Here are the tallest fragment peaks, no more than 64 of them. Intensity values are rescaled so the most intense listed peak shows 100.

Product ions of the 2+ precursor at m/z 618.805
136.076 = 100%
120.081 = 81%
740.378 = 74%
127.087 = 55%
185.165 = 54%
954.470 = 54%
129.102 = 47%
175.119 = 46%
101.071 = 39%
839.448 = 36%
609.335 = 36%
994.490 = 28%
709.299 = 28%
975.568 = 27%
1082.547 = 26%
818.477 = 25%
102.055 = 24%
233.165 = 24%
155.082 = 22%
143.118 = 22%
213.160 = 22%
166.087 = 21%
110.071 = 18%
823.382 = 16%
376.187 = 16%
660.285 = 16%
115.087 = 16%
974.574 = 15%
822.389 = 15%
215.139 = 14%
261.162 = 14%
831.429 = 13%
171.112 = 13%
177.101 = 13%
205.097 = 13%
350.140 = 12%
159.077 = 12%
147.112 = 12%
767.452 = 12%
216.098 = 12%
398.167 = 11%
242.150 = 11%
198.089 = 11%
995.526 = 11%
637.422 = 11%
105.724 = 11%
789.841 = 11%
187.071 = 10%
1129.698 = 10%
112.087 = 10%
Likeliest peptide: GPQDVMGYITR, 99%
Mods: none
Calculated monoisotopic mass: 1235.5969 Da
Bond coverage: 6 of 10
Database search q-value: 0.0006
Precursor neutral mass: 1235.595 Da
Assignments: 101.071 immonium Q, 112.087 immonium R-NH3, 127.087 a_2+, 136.076 immonium Y, 155.082 b_2+, 175.119 y_1+, 398.167 b_4+, 609.335 y_5+, 740.378 y_6+, 839.448 y_7+, 954.470 y_8+

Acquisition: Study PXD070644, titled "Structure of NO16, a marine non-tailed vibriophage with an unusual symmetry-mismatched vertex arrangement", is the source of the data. Organisms in this study: Vibrio anguillarum and Elsinorevirus NO16. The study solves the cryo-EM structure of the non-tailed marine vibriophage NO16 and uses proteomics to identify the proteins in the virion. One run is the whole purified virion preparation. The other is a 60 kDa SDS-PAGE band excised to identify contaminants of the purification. Sample conditions: material: SDS-PAGE gel band (60 kDa) of purified phage preparation; extract: in-gel trypsin digestion. The protease used was trypsin. Fragmentation was carried out by HCD, with Orbitrap Exploris 240 as the instrument.